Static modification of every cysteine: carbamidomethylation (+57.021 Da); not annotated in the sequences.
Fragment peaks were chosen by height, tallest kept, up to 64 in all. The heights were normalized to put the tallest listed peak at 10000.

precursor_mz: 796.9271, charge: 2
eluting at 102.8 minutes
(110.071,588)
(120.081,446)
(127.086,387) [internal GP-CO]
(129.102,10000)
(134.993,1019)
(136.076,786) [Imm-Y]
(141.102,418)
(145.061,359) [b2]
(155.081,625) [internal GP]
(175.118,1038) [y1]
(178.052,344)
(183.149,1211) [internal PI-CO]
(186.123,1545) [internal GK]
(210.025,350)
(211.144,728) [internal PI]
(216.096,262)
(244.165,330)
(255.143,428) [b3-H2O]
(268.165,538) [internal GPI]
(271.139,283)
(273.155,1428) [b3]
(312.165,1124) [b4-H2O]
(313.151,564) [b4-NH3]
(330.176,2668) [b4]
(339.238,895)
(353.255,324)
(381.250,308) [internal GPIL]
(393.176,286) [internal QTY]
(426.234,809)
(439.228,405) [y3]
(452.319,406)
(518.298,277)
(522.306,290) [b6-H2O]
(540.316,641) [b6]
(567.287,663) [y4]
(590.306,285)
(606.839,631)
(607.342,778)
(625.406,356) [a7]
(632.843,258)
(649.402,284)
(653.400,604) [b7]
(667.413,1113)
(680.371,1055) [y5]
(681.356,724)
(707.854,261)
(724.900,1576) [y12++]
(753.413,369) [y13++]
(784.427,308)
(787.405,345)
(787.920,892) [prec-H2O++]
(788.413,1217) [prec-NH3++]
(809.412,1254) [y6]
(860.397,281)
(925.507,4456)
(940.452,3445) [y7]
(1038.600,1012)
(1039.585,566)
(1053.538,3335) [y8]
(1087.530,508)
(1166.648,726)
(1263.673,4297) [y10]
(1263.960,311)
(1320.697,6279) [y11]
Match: SGKGPILMELQTYR
Match confidence: 99%
Molecular formula: C70H117N19O21S
Monoisotopic mass: 1591.8392 Da
Matched intensity: 58%
Cleavages seen: 11 of 13
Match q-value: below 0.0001
Measured neutral mass: 1591.840 Da

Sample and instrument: The study covers Homo sapiens and Mus musculus. The sample was digested using trypsin. Source instrument: Q Exactive.